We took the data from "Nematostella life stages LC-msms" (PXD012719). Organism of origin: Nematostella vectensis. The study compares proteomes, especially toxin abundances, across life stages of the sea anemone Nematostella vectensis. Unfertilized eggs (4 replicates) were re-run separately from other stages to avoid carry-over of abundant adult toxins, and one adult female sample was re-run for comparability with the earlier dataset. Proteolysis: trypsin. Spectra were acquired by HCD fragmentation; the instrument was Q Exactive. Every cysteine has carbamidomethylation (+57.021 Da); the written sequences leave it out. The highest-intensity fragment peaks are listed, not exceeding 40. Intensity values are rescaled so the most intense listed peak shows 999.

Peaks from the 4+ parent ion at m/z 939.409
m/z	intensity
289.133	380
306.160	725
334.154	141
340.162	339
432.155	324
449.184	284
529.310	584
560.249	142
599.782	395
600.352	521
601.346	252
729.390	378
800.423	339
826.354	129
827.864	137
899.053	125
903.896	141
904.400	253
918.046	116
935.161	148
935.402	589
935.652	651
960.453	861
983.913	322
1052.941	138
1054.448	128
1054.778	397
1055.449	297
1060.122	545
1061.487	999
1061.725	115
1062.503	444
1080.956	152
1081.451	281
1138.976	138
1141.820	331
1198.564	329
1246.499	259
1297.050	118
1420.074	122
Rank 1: WFDKPNQFTVSEDGHCGVCYEHTCAEAPTVGR
Chance of being right: 0.90
Other contenders: none in contention
Mods: only the fixed ones; Monoisotopic mass: 3753.6035 Da; Intensity explained: 66%; Bond coverage: 15 of 31; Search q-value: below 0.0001; Protein match: Choline/carnitine acyltransferase domain-containing protein (NEMVEDRAFT_v1g95805, A7RW65); Taxon: Nematostella vectensis; Observed mass: 3753.607 Da; Residues whose order the peaks leave open: W1-F2, P5-Q7, F8-V10, S11-D13, G14-H15, G17-E21, P28-R32
Fragment ions: 529.310 is y5, 600.352 is y6, 729.390 is y7, 800.423 is y8, 960.453 is y9, 1061.487 is y10, 1198.564 is y11, 599.782 is y11++, 903.896 is y16++, 983.913 is y17++, 1080.956 is y19++, 1246.499 is y22++, 1420.074 is y25++, 1060.122 is y28+++, 334.154 is b2, 449.184 is b3, 560.249 is b4-NH3, 306.160 is a2, 935.161 is p-NH3++++, 340.162 is int. PNQ, 432.155 is int. CAEA, 904.400 is y16++ iso1, 1081.451 is y19++ iso1